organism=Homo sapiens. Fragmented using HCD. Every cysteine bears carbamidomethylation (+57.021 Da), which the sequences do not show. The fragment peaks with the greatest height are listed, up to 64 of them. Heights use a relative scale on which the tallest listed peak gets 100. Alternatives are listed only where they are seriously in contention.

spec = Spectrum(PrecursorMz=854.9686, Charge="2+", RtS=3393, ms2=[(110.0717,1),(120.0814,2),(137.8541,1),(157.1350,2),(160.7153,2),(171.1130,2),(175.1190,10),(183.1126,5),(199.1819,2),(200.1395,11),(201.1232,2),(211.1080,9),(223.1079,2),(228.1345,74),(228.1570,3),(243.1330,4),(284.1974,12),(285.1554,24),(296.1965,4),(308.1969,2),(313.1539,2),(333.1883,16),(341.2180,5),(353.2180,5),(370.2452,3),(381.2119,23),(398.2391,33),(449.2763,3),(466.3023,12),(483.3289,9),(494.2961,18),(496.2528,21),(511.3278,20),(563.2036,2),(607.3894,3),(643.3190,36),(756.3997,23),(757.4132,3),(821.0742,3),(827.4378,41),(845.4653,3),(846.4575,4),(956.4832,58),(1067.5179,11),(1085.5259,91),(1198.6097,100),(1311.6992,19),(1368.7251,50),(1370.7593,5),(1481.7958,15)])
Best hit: INLGLLEEALFYGTR
Certainty: almost certain
Other candidates: none
Molecular formula: C79H125N19O23
Monoisotopic mass: 1707.9196 Da
Bond coverage: 12 of 14
Species: Homo sapiens
Precursor neutral mass: 1707.923 Da
Residues the ladder does not order: I1-N2, G13-T14
Matched peaks: 120.0814 = imm. F, 171.1130 = internal LG, 175.1190 = y1, 200.1395 = a2, 211.1080 = b2-NH3, 228.1345 = b2, 243.1330 = internal LE, 284.1974 = internal LGL, 285.1554 = internal NLG, 333.1883 = y3, 341.2180 = b3, 370.2452 = a4, 381.2119 = b4-NH3, 398.2391 = b4, 483.3289 = a5, 494.2961 = b5-NH3, 496.2528 = y4, 511.3278 = b5, 643.3190 = y5, 756.3997 = y6, 827.4378 = y7, 846.4575 = precursor-NH3^2, 956.4832 = y8, 1067.5179 = y9-H2O, 1085.5259 = y9, 1198.6097 = y10, 1311.6992 = y11, 1368.7251 = y12, 1481.7958 = y13